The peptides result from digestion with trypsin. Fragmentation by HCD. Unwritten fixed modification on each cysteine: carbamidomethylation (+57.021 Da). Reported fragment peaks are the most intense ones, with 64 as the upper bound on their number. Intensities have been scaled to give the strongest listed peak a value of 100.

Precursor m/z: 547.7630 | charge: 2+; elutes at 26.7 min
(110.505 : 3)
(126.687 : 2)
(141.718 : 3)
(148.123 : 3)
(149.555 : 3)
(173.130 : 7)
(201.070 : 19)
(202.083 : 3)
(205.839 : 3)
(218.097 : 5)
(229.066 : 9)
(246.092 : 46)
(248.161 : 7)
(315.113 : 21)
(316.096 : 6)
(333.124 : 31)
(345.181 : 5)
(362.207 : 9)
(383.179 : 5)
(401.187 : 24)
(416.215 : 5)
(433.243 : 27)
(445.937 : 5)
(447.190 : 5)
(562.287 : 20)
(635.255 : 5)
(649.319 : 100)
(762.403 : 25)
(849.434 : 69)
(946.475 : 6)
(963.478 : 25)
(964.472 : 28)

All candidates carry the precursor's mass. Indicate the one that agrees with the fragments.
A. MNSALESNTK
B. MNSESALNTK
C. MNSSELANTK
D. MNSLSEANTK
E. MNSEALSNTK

Result: D, MNSLSEANTK.

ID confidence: 99%
Fragment ions: 248.161 is y2+, 362.207 is y3+, 433.243 is y4+, 562.287 is y5+, 649.319 is y6+, 762.403 is y7+, 849.434 is y8+, 963.478 is y9+, 246.092 is b2+, 333.124 is b3+, 345.181 is y3-NH3+, 416.215 is y4-NH3+, 229.066 is b2-NH3+, 315.113 is b3-H2O+, 316.096 is b3-NH3+, 218.097 is a2+, 202.083 is int NS